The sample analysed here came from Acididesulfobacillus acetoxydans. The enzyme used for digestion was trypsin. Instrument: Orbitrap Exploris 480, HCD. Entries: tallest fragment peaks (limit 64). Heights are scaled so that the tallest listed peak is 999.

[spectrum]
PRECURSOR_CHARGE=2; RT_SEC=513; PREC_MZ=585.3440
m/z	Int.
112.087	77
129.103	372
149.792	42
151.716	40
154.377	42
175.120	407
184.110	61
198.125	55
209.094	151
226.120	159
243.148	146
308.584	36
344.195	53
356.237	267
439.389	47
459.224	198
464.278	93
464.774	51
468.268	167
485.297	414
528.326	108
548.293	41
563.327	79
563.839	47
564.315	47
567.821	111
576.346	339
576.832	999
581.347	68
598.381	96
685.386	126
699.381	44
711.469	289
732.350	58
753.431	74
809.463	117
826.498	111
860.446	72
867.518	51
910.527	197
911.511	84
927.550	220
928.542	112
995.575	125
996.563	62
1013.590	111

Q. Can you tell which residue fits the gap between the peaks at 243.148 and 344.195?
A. They sit 101.047 apart, and that matches threonine (T) (residue mass 101.048).

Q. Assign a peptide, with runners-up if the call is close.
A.
  NKTDLLPGRR, 99%

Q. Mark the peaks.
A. imm R-NH3 at 112.09; y1 at 175.12; b2-NH3 at 226.12; b2 at 243.15; b3 at 344.20; y6^2+ at 356.24; b4 at 459.22; y8^2+ at 464.28; y4-NH3 at 468.27; y4 at 485.30; y9^2+ at 528.33; precursor-H2O^2+ at 576.35; precursor-NH3^2+ at 576.83; y5-NH3 at 581.35; y5 at 598.38; b6 at 685.39; y6 at 711.47; y7-NH3 at 809.46; y7 at 826.50; y8-NH3 at 910.53; y8 at 927.55; b9 at 995.58

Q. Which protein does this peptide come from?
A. tRNA modification GTPase MnmE (mnmE, A0A8S0XUX2), residues 334 to 343.